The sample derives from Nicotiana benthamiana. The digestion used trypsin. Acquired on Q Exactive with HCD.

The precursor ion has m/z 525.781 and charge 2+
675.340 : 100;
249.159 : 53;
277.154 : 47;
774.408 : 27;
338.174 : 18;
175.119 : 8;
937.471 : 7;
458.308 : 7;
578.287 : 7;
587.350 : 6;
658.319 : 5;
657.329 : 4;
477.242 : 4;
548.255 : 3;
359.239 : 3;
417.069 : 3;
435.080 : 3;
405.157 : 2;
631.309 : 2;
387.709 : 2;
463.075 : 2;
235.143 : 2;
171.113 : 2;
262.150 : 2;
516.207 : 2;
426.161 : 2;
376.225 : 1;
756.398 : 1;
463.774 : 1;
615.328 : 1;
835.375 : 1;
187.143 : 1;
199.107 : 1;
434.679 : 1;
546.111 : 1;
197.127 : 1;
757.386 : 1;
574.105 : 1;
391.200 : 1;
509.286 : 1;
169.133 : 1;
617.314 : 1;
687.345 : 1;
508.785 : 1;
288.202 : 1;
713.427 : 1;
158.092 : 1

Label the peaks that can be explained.
y1-NH3 158.092 | VP-CO internal 169.133 | PT-CO internal 171.113 | y1 175.119 | VP internal 197.127 | PT internal 199.107 | a2 249.159 | y2 262.150 | b2 277.154 | y6++ 338.174 | b3 376.225 | y7++ 387.709 | y4 477.242 | y5 578.287 | y6-H2O 657.329 | y6-NH3 658.319 | y6 675.340 | y7-H2O 756.398 | y7-NH3 757.386 | y7 774.408 | y8 937.471

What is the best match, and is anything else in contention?
#1 IYVPTNTSR	99%